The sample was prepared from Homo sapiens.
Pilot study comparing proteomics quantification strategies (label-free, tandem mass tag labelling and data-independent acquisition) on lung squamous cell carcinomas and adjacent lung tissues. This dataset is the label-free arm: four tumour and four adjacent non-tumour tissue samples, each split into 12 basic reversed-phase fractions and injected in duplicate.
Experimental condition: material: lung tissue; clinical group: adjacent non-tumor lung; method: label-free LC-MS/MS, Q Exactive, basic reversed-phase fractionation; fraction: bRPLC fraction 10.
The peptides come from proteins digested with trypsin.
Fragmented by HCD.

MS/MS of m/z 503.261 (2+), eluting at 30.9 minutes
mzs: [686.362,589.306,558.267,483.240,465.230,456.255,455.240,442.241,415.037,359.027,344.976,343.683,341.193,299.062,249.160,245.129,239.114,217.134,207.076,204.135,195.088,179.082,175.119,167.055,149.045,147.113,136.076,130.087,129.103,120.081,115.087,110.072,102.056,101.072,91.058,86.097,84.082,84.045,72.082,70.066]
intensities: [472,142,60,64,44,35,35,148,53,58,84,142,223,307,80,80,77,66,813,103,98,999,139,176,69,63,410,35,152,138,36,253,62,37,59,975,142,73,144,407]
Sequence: [Carbamyl]-YIPFTHGK (99%)
Mods: carbamylation on the N-terminus; Molecular formula: C48H68N12O12; Theoretical neutral mass: 1004.5080 Da; Backbone bonds with an ion: 7 of 7; Protein: Protein RER1 (RER1, O15258); Position in protein: 174-181; Species: Homo sapiens; Residues the ladder does not order: none
Annotation: imm(P) = 70.066, imm(K-NH3) = 84.082, imm(L/I) = 86.097, imm(H) = 110.072, imm(F) = 120.081, y1-H2O = 129.103, y1-NH3 = 130.087, imm(Y) = 136.076, y1 = 147.113, a1 = 179.082, internal HG = 195.088, y2 = 204.135, b1 = 207.076, internal PF-CO = 217.134, internal TH = 239.114, internal PF = 245.129, y3 = 341.193, y6 2+ = 343.683, y4 = 442.241, y5 = 589.306, y6 = 686.362